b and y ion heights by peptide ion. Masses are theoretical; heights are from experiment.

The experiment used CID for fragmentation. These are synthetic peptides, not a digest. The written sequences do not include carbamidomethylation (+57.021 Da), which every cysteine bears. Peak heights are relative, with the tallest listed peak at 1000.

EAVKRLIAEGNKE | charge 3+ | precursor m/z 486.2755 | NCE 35
(655.3830, 1000) "b12^2+"
(437.2375, 714) "y8^2+"
(647.2995, 643) "y6"
(579.3355, 357) "y10^2+"
(628.8697, 357) "y11^2+"
(591.3355, 286) "b11^2+"
(447.2198, 214) "y4"
(148.0604, 143) "y1"
(441.2820, 143) "b8^2+"
(515.2880, 143) "y9^2+"
(505.8033, 71) "b9^2+"
(576.2624, 71) "y5"
(664.3882, 71) "y12^2+"

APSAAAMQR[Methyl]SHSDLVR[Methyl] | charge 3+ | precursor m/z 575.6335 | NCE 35
(778.9017, 1000) "y14^2+"
(699.8672, 410) "y12^2+"
(664.3486, 380) "y11^2+"
(628.8300, 290) "y10^2+"
(735.3857, 290) "y13^2+"
(563.3098, 140) "y9^2+"
(561.7773, 80) "b11^2+"
(603.3461, 80) "y5"
(499.2805, 70) "y8^2+"
(662.8068, 70) "b13^2+"
(827.4370, 70) "y7"
(401.2871, 60) "y3"
(327.1663, 50) "b4"
(398.2034, 50) "b5"
(256.1292, 40) "b3"
(768.8830, 40) "b15^2+"
(449.7318, 30) "b9^2+"
(469.2405, 30) "b6"
(493.2478, 30) "b10^2+"
(516.3140, 30) "y4"
(605.2933, 30) "b12^2+"
(189.1346, 20) "y1"
(370.7061, 20) "y6^2+"
(414.2221, 20) "y7^2+"
(600.2810, 20) "b7"
(740.4050, 20) "y6"
(169.0972, 10) "b2"
(719.3488, 10) "b14^2+"
(985.4884, 10) "b10"

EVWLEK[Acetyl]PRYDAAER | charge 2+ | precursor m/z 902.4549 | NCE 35
(1358.6740, 1000) "b10"
(446.2358, 920) "y4"
(837.9335, 540) "y13^2+"
(574.2964, 340) "y9^2+"
(1629.7908, 230) "b13"
(788.3994, 130) "y12^2+"
(724.3260, 90) "y6"
(977.4799, 70) "y8"
(415.1976, 60) "b3"
(638.8177, 60) "y10^2+"
(827.4298, 60) "b6"
(561.2627, 50) "y5"
(695.3597, 50) "y11^2+"
(1080.5836, 50) "b8"
(489.2436, 40) "y8^2+"
(528.2817, 40) "b4"
(657.3243, 40) "b5"
(1243.6470, 40) "b9"
(880.4272, 30) "y7"
(1500.7482, 30) "b12"
(375.1987, 20) "y3"
(1147.5854, 20) "y9"
(1276.6281, 20) "y10"
(1429.7111, 20) "b11"
(750.8777, 10) "b12^2+"

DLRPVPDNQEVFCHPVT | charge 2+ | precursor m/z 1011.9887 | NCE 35
(954.4753, 1000) "y16^2+"
(952.4596, 650) "b16^2+"
(854.3990, 450) "b14^2+"
(793.4203, 260) "b7"
(1230.5571, 170) "y10"
(1707.7908, 160) "b14"
(902.9254, 140) "b15^2+"
(1263.6328, 140) "b11"
(1570.7318, 140) "b13"
(1410.7012, 120) "b12"
(581.3406, 80) "b5"
(678.3933, 80) "b6"
(1164.5643, 80) "b10"
(760.3447, 70) "y6"
(1442.6368, 70) "y12"
(316.1867, 40) "y3"
(385.2194, 40) "b3"
(785.8696, 40) "b13^2+"
(859.4131, 40) "y7"
(1638.7581, 40) "y14"
(582.7858, 30) "b10^2+"
(613.2762, 30) "y5"
(897.9332, 30) "y15^2+"
(453.2456, 20) "y4"
(632.3200, 20) "b11^2+"
(705.8542, 20) "b12^2+"
(907.4632, 20) "b8"
(1035.5217, 20) "b9"
(988.4557, 10) "y8"

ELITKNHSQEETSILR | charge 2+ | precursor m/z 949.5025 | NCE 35
(1313.6444, 1000) "y11"
(1199.6014, 836) "y10"
(884.9813, 672) "y15^2+"
(771.8972, 627) "y13^2+"
(1062.5426, 597) "y9"
(923.4945, 299) "b8"
(828.4392, 284) "y14^2+"
(718.4094, 239) "y6"
(589.3668, 209) "y5"
(721.3734, 164) "y12^2+"
(836.4625, 164) "b7"
(847.4520, 164) "y7"
(975.5106, 149) "y8"
(1441.7394, 119) "y12"
(1542.7871, 104) "y13"
(699.4036, 90) "b6"
(1180.5957, 90) "b10"
(1309.6383, 90) "b11"
(1723.8861, 90) "b15"
(657.3259, 75) "y11^2+"
(488.3191, 60) "y4"
(457.2657, 45) "b4"
(1051.5531, 45) "b9"
(401.2871, 30) "y3"
(585.3607, 30) "b5"
(590.8015, 30) "b10^2+"
(600.3044, 30) "y10^2+"
(655.3228, 30) "b11^2+"
(749.3626, 30) "b13^2+"
(862.4467, 30) "b15^2+"
(1610.8020, 30) "b14"
(356.2180, 15) "b3"
(1410.6859, 15) "b12"

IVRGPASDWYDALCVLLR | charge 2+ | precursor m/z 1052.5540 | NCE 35
(844.5073, 1000) "y7"
(796.4312, 930) "b8"
(1308.6769, 930) "y10"
(1260.6007, 900) "b11"
(1735.8472, 130) "y15"
(959.5342, 90) "y8"
(1122.5975, 80) "y9"
(369.2609, 60) "b3"
(1423.7039, 60) "y11"
(1444.7219, 60) "b13"
(1678.8258, 60) "y14"
(1929.9891, 60) "b17"
(660.3862, 50) "y5"
(908.9562, 50) "b16^2+"
(946.4778, 50) "y16^2+"
(1145.5739, 50) "b10"
(1510.7358, 50) "y12"
(773.4702, 40) "y6"
(982.5105, 40) "b9"
(996.0120, 40) "y17^2+"
(1331.6378, 40) "b12"
(500.3555, 30) "y4"
(852.4141, 30) "b15^2+"
(401.2871, 20) "y3"
(561.8024, 20) "y9^2+"
(594.3722, 20) "b6"
(630.8040, 20) "b11^2+"
(666.3226, 20) "b12^2+"
(681.4042, 20) "b7"
(722.8646, 20) "b13^2+"
(791.3901, 20) "y13^2+"
(802.8799, 20) "b14^2+"
(839.9165, 20) "y14^2+"
(868.4272, 20) "y15^2+"
(965.4982, 20) "b17^2+"
(1604.7526, 20) "b14"
(1703.8210, 20) "b15"
(1816.9050, 20) "b16"
(426.2823, 10) "b4"
(755.8716, 10) "y12^2+"

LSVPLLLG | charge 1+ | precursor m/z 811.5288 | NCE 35
(512.3442, 1000) "y5"
(736.4968, 306) "b7"
(623.4127, 278) "b6"
(510.3286, 56) "b5"
(611.4127, 56) "y6"
(698.4447, 28) "y7"

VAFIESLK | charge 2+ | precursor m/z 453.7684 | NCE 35
(736.4240, 1000) "y6"
(171.1128, 240) "b2"
(368.7156, 200) "y6^2+"
(589.3555, 170) "y5"
(807.4611, 100) "y7"
(476.2715, 80) "y4"
(318.1812, 50) "b3"
(431.2653, 40) "b4"
(347.2289, 20) "y3"
(560.3079, 10) "b5"

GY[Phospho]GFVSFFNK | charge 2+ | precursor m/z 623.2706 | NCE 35
(642.3246, 1000) "y5"
(604.2167, 580) "b5"
(741.3930, 410) "y6"
(945.4828, 240) "y8"
(505.1483, 220) "b4"
(555.2925, 190) "y4"
(408.2242, 160) "y3"
(301.0584, 130) "b2"
(358.0799, 110) "b3"
(838.3171, 70) "b7"
(888.4614, 70) "y7"
(261.1557, 60) "y2"
(985.3856, 50) "b8"
(1099.4285, 50) "b9"
(691.2487, 40) "b6"
(594.7599, 20) "y9^2+"

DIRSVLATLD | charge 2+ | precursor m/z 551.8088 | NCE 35
(485.2900, 1000) "b9^2+"
(856.4887, 466) "b8"
(755.4410, 396) "b7"
(419.2137, 276) "y4"
(684.4039, 207) "b6"
(247.1288, 155) "y2"
(348.1765, 155) "y3"
(428.7480, 155) "b8^2+"
(532.2977, 86) "y5"
(571.3198, 86) "b5"
(472.2514, 69) "b4"
(385.2194, 34) "b3"
(718.3981, 34) "y7"
(874.4993, 34) "y8"

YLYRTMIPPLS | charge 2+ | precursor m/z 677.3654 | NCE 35
(941.4913, 1000) "b7"
(413.2395, 910) "y4"
(624.8441, 570) "b10^2+"
(414.7073, 210) "b6^2+"
(568.3021, 80) "b9^2+"
(316.1867, 40) "y3"
(596.3191, 30) "b4"
(519.7757, 20) "b8^2+"
(526.3235, 20) "y5"
(1038.5441, 20) "b8"
(1077.5762, 20) "y9"
(1135.5969, 20) "b9"
(828.4073, 10) "b6"

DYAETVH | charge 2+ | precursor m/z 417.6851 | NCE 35
(556.2725, 1000) "y5"
(279.0975, 420) "b2"
(485.2354, 240) "y4"
(350.1347, 110) "b3"
(356.1928, 90) "y3"
(479.1772, 40) "b4"
(360.1716, 30) "y6^2+"
(156.0768, 10) "y1"
(255.1452, 10) "y2"

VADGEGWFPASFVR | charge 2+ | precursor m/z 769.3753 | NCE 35
(676.3777, 1000) "y6"
(823.4461, 670) "y7"
(862.3730, 370) "b8"
(715.3046, 270) "b7"
(1066.5469, 270) "y9"
(1009.5254, 130) "y8"
(684.3226, 110) "y12^2+"
(598.2984, 90) "y10^2+"
(1264.5634, 80) "b12"
(472.2038, 70) "b5"
(508.2878, 60) "y4"
(529.2253, 60) "b6"
(719.8411, 60) "y13^2+"
(274.1874, 50) "y2"
(421.2558, 40) "y3"
(1030.4629, 30) "b10"
(1117.4949, 30) "b11"
(1195.5895, 30) "y10"
(1252.6110, 30) "y11"
(1363.6317, 30) "b13"
(286.1397, 20) "b3"
(579.3250, 20) "y5"
(626.8091, 20) "y11^2+"
(959.4258, 20) "b9"
(1367.6378, 20) "y12"

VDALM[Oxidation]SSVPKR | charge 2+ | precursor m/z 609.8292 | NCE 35
(502.7815, 1000) "y9^2+"
(400.2667, 620) "y3"
(820.4346, 390) "y7"
(673.3992, 340) "y6"
(286.1397, 120) "b3"
(499.3351, 120) "y4"
(586.3671, 120) "y5"
(467.2629, 110) "y8^2+"
(410.7209, 90) "y7^2+"
(560.2950, 90) "y10^2+"
(819.3917, 80) "b8"
(215.1026, 50) "b2"
(546.2592, 50) "b5"
(933.5186, 50) "y8"
(399.2238, 40) "b4"
(175.1190, 30) "y1"
(720.3232, 30) "b7"
(1004.5557, 30) "y9"
(1044.5394, 30) "b10"
(522.7733, 20) "b10^2+"
(633.2913, 20) "b6"
(303.2139, 10) "y2"